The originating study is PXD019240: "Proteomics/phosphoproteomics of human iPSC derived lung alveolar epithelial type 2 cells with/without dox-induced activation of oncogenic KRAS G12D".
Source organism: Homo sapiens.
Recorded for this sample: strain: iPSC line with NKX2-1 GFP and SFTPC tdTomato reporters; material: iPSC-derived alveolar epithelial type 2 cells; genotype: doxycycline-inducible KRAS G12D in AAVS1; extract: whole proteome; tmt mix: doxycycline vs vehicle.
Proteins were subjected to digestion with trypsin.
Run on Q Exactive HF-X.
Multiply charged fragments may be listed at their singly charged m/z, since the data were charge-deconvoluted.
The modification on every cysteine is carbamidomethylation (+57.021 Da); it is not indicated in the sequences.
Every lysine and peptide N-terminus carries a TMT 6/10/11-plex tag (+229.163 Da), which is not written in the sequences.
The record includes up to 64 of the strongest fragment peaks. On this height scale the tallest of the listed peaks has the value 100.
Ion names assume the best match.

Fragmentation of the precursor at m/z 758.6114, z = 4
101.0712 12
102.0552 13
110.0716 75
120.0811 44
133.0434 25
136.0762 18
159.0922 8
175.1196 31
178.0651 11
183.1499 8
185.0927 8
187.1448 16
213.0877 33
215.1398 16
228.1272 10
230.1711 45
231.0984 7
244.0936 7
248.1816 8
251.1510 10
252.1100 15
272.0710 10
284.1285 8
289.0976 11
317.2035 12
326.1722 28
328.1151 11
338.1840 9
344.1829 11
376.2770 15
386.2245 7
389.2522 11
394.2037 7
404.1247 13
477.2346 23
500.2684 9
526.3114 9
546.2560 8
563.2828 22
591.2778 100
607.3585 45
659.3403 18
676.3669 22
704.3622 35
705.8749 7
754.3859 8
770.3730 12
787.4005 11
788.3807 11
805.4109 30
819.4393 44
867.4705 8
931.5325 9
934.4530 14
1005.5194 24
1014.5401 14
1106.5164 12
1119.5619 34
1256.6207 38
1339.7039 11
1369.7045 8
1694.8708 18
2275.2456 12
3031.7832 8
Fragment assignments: 175.1196 = y1 +R, 389.2522 = y3 +TL, 607.3585 = y5 +AF, 819.4393 = y7 +PD, 1005.5194 = y8 +W, 1119.5619 = y9 +N, 1256.6207 = y10 +H, 1369.7045 = y11 +L, 1694.8708 = y14 +PDL, 317.2035 = b1 +S, 477.2346 = b2 +C, 591.2778 = b3 +N, 704.3622 = b4 +I, 805.4109 = b5 +T, 934.4530 = b6 +E, 787.4005 = b5-18, 788.3807 = b5-17, 563.2828 = a3, 676.3669 = a4, 185.0927 = DP-28 internal, 187.1448 = IT-28 internal, 213.0877 = DP internal, 215.1398 = IT internal, 231.0984 = TE internal, 244.0936 = QD internal, 251.1510 = LH internal, 252.1100 = HN internal, 289.0976 = CQ internal, 326.1722 = PDL internal, 328.1151 = DPD internal, 344.1829 = ITE internal, 404.1247 = CQD internal, 101.0712 = immonium Q, 102.0552 = immonium E, 110.0716 = immonium H, 120.0811 = immonium F, 133.0434 = immonium C(cam), 159.0922 = immonium W, 230.1711 = intact tag
Putative IDs:
1. SCNITECQDPDLLHNWPDAFTLR - very strong
PTMs: only the fixed ones; Elemental formula: C128[13C]4H200N35[15N]O42S2; Intensity explained: 79%; Bond coverage: 15 of 22; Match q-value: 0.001; From protein: Metastasis-associated in colon cancer protein 1 (MACC1, Q6ZN28); Residues the ladder does not order: C7-D9, P10-L12, P17-D18, A19-F20, T21-L22